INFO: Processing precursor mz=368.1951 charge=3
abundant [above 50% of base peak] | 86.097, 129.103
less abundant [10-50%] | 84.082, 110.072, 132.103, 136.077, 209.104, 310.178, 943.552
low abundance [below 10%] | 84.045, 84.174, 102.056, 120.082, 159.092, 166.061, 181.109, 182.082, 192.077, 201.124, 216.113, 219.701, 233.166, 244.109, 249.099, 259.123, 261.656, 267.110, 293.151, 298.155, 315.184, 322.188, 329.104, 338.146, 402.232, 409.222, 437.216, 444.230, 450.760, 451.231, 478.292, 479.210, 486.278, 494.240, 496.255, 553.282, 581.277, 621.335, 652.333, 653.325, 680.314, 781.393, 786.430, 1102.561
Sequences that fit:
1. LAHEVGWKY (secure)
Modified residues: none
Calculated mass: 1101.5607 Da
Intensity explained: 55%
Bond coverage: 6 of 8
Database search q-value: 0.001
Precursor neutral mass: 1101.563 Da
Peak labels: 182.082 y1 | 310.178 y2 | 496.255 y3 | 553.282 y4 | 781.393 y6 | 322.188 b3 | 451.231 b4 | 293.151 y2-NH3 | 181.109 int. AH-CO | 209.104 int. AH | 216.113 int. GW-CO | 244.109 int. GW | 249.099 int. HE-H2O | 267.110 int. HE | 315.184 int. WK | 338.146 int. AHE | 437.216 int. AHEV | 84.045 E-H2O immonium | 84.082 K-NH3 immonium | 86.097 L/I immonium | 102.056 E immonium | 110.072 H immonium | 136.077 Y immonium | 159.092 W immonium

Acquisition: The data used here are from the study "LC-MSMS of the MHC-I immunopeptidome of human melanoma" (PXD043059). The biological material was derived from Homo sapiens. Sample details: extract: MHC class I immunoprecipitated peptides. Peptides analyzed as is, no protease digest. MS/MS acquired on orbitrap.